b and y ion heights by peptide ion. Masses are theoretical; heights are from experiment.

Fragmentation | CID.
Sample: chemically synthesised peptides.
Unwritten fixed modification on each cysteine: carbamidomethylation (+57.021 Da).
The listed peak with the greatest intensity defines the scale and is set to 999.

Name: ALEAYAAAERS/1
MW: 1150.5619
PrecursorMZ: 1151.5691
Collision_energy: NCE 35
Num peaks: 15
385.208 21 b4
391.194 13 y3
462.231 28 y4
533.268 41 y5
548.271 22 b5
604.305 40 y6
619.309 56 b6
690.346 89 b7
761.383 58 b8
767.368 45 y7
838.405 999 y8
890.425 48 b9
967.448 46 y9
1046.526 482 b10
1080.532 19 y10

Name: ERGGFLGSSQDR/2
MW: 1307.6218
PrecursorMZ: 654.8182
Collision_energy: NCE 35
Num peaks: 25
286.151 50 b2
290.146 12 y2
343.172 10 b3
359.188 1 b7²⁺
400.194 17 b4
418.204 22 y3
455.225 8 y8²⁺
505.237 35 y4
512.246 46 y10²⁺
547.262 37 b5
567.762 6 b11²⁺
590.297 999 y11²⁺
592.269 50 y5
649.290 176 y6
660.346 46 b6
717.368 43 b7
762.374 94 y7
804.400 29 b8
891.432 33 b9
909.442 19 y8
966.464 32 y9
1019.490 43 b10
1023.485 227 y10
1134.517 457 b11
1179.587 3 y11

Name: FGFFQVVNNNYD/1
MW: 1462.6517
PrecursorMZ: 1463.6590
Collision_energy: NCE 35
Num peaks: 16
499.234 14 b4
525.194 48 y4
627.293 161 b5
639.237 100 y5
726.361 515 b6
738.305 300 y6
825.429 905 b7
837.374 215 y7
939.472 304 b8
965.432 185 y8
1053.515 282 b9
1112.501 197 y9
1167.558 337 b10
1259.569 68 y10
1316.591 14 y11
1330.621 999 b11

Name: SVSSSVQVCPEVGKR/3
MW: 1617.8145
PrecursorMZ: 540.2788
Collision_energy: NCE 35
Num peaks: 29
175.119 5 y1
187.108 78 b2
230.156 1 y4²⁺
274.140 13 b3
303.214 1 y2
343.203 10 y6²⁺
360.235 8 y3
361.172 3 b4
423.219 18 y7²⁺
448.204 19 b5
459.304 11 y4
472.753 31 y8²⁺
536.782 1 y9²⁺
547.272 6 b6
586.316 60 y10²⁺
588.346 6 y5
629.832 57 y11²⁺
673.348 78 y12²⁺
675.331 5 b7
685.399 6 y6
716.864 999 y13²⁺
766.398 8 y14²⁺
774.399 3 b8
845.430 7 y7
934.430 2 b9
944.498 1 y8
1171.625 1 y10
1258.657 1 y11
1259.594 1 b12